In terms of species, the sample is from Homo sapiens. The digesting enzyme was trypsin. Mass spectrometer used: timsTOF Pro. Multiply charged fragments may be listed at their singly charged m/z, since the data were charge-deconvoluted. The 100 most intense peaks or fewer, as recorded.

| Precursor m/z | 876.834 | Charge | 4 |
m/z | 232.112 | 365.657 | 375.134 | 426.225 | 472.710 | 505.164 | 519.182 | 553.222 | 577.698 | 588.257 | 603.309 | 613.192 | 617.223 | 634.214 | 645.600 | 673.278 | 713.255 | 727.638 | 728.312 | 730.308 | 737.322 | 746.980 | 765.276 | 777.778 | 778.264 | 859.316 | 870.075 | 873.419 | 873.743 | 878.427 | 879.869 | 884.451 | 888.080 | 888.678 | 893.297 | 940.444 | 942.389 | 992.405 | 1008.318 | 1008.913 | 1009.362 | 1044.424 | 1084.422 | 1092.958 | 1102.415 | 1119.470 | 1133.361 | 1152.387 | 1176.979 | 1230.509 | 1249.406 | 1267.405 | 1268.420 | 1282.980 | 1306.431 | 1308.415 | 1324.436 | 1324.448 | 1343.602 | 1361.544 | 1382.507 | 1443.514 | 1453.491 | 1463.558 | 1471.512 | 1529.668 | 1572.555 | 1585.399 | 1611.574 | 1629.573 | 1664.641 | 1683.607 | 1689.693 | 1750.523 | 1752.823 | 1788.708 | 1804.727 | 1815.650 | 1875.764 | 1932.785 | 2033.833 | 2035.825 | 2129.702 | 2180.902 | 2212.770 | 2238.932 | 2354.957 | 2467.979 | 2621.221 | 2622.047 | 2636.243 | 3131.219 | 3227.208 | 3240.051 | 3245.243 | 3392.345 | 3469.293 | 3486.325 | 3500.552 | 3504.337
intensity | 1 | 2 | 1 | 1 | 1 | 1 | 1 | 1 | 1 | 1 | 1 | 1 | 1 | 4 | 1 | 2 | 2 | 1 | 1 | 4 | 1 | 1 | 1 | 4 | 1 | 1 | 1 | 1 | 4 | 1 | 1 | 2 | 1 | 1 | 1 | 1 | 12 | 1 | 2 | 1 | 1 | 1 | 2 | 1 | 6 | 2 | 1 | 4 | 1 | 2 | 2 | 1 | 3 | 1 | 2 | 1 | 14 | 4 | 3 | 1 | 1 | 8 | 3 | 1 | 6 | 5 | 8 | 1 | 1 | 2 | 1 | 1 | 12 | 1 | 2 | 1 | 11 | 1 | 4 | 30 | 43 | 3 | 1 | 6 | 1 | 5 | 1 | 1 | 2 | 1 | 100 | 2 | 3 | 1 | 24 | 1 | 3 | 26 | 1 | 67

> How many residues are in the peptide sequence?
31 residues long.

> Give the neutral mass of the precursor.
Multiplying (m/z − 1.00728) by 4 gives a neutral mass of 3503.307 Da.

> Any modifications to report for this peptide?
Reportable modification: yes; carbamidomethylation on C1, carbamidomethylation on C6, carbamidomethylation on C8, carbamidomethylation on C17, carbamidomethylation on C22, deamidation on N24 and carbamidomethylation on C26.

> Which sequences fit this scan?
C(cam)VDGRC(cam)EC(cam)DDGFTGADC(cam)GELKC(cam)PN(deam)GC(cam)SGHGR (high, 98%)

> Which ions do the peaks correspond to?
232.112 a2+; 365.657 y7++; 375.134 b3+; 426.225 y4+; 519.182 b8++; 588.257 b5+; 634.214 b10++; 727.638 y20+++; 728.312 y13-NH3++; 730.308 y7+; 777.778 b13-H2O++; 778.264 b13-NH3++; 859.316 b7-H2O+; 942.389 y9+; 1008.913 y19-NH3++; 1102.415 y10+; 1119.470 y21++; 1152.387 b9+; 1176.979 y22++; 1230.509 y11+; 1249.406 b10-H2O+; 1306.431 b11-H2O+; 1324.436 b11+; 1343.602 y12+; 1443.514 a12+; 1453.491 b12-H2O+; 1471.512 b12+; 1529.668 y14+; 1572.555 b13+; 1611.574 b14-H2O+; 1629.573 b14+; 1683.607 b15-NH3+; 1689.693 y15+; 1804.727 y16+; 1815.650 b16+; 1875.764 y17+; 1932.785 y18+; 2033.833 y19+; 2180.902 y20+; 2467.979 y23+; 3227.208 y29-H2O+; 3245.243 y29+; 3504.337 precursor+